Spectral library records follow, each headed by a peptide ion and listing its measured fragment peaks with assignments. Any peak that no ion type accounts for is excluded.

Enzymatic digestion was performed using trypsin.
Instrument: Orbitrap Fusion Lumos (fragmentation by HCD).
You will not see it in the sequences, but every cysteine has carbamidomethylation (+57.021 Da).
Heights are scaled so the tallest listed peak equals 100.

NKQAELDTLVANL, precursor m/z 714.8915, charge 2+
226.119	25	b2-NH3
228.135	22	y2-H2O
229.119	61	y2-NH3
243.146	24	b2
246.145	58	y2
285.156	14	int VAN
300.156	12	y3-NH3
312.156	21	int LDT-H2O
317.183	23	y3
330.167	17	int LDT
371.205	19	b3
441.721	23	b8-H2O++
450.726	30	b8++
498.267	13	b9-H2O++
571.285	22	b5
684.368	29	b6
799.396	32	b7
882.432	50	b8-H2O
900.443	83	b8
985.535	11	a9
995.518	27	b9-H2O
1013.528	100	b9
1112.597	24	b10
Confidence: very high

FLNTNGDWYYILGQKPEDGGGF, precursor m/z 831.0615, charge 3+
120.081	46	imm F
136.076	100	imm Y
159.092	10	imm W
166.087	28	y1
171.113	6	int LG
186.088	6	int GQ
199.108	7	int PE-CO
209.093	5	int PE-H2O
216.098	5	int NT
223.108	16	y2
227.103	7	int PE
228.135	10	int LN
233.165	14	a2
261.160	7	b2
299.172	9	int LGQ
342.130	10	int PED
375.204	5	b3
660.264	8	y7-H2O
678.274	67	y7
762.337	5	b7
806.371	20	y8
898.447	13	b15-H2O++
917.403	6	y9-NH3
930.414	5	b8-H2O
931.398	11	b8-NH3
948.422	8	b8
991.449	40	y10
1093.477	7	b9-H2O
1094.462	14	b9-NH3
1104.535	20	y11
1111.484	10	b9
1257.525	8	b10-NH3
Confidence: very high